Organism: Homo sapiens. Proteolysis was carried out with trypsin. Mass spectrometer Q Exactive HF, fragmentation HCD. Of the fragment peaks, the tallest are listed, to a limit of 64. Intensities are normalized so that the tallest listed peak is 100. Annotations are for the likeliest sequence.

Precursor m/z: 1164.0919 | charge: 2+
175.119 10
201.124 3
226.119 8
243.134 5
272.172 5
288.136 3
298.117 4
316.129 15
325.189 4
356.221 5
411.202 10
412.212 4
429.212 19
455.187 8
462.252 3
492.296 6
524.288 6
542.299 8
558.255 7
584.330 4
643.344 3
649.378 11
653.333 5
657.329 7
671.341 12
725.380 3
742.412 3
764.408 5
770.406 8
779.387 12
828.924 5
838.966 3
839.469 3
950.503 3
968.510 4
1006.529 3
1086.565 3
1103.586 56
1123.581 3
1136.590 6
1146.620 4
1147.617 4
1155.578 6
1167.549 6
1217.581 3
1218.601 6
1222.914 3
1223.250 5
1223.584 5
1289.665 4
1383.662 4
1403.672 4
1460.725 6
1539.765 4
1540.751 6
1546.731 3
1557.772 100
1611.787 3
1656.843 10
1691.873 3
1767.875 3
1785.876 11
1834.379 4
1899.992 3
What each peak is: 1557.77 (y14) | 1103.59 (y9) | 429.21 (b3) | 316.13 (b2) | 671.34 (b5) | 779.39 (y14++) | 649.38 (y5) | 1785.88 (y16) | 1656.84 (y15) | 411.20 (b3-H2O) | 175.12 (y1) | 455.19 (internal-PGNAD) | 770.41 (b6) | 542.30 (b4) | 1155.58 (parent-NH3++) | 1540.75 (y14-NH3) | 1460.73 (y13) | 1218.60 (y10) | 524.29 (b4-H2O) | 243.13 (internal-IE) | 764.41 (y6) | 356.22 (internal-LIE) | 653.33 (b5-H2O) | 828.92 (y15++) | 1289.67 (y11) | 298.12 (b2-H2O) | 1403.67 (y12) | 1539.77 (y14-H2O) | 742.41 (a6) | 288.14 (a2) | 1546.73 (b14-NH3) | 643.34 (a5) | 1086.57 (y9-NH3) | 1006.53 (y8) | 1767.88 (y16-H2O)
Suggested sequence: EWLIEVPGNADPLEDQFAKR
ID confidence: firm
Other possibilities: none found
Modifications: none
Elemental formula: C105H159N27O33
Matched intensity: 76%
Bonds covered: 14 of 19
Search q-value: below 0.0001
From protein: Ribosome biogenesis regulatory protein homolog (RRS1, Q15050)
Position in protein: 155-174
Neutral mass: 2326.169 Da